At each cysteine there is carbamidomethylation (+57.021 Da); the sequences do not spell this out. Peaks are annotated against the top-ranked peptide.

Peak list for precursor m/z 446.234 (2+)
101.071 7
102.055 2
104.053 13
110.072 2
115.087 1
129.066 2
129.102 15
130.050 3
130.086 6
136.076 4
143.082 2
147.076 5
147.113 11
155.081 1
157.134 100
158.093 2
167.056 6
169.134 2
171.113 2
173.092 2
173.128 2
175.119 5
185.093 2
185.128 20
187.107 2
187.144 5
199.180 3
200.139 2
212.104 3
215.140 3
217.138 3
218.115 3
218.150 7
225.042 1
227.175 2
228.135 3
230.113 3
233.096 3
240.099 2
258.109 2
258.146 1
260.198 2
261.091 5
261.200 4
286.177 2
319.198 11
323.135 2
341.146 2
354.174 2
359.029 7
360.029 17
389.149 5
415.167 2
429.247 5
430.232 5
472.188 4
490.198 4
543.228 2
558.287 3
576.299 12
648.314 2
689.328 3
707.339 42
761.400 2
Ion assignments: 101.071: immonium Q; 102.055: immonium E; 104.053: immonium M; 129.102: y(1)-H2O; 130.086: y(1)-NH3; 147.113: y(1); 155.081: internal TA-H2O; 157.134: a(2); 173.092: internal TA; 185.128: b(2); 200.139: y(2)-H2O; 212.104: internal QT-H2O; 218.150: y(2); 230.113: internal QT; 233.096: internal ME-CO; 240.099: internal EQ-H2O; 258.109: internal EQ; 261.091: internal ME; 319.198: y(3); 354.174: y(6)²⁺; 389.149: internal MEQ; 429.247: y(4)-H2O; 430.232: y(4)-NH3; 490.198: internal MEQT; 558.287: y(5)-H2O; 576.299: y(5); 689.328: y(6)-H2O; 707.339: y(6)
Peptide call: AIMEQTAK
Estimated confidence: 0.95
Share of listed intensity explained: 73%
Bonds covered: 5 of 7
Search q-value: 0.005
Residues whose order the peaks leave open: A1-I2, E4-Q5

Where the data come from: Proteins were digested with trypsin. Peptides were fragmented with HCD and the spectra were recorded on Q Exactive HF.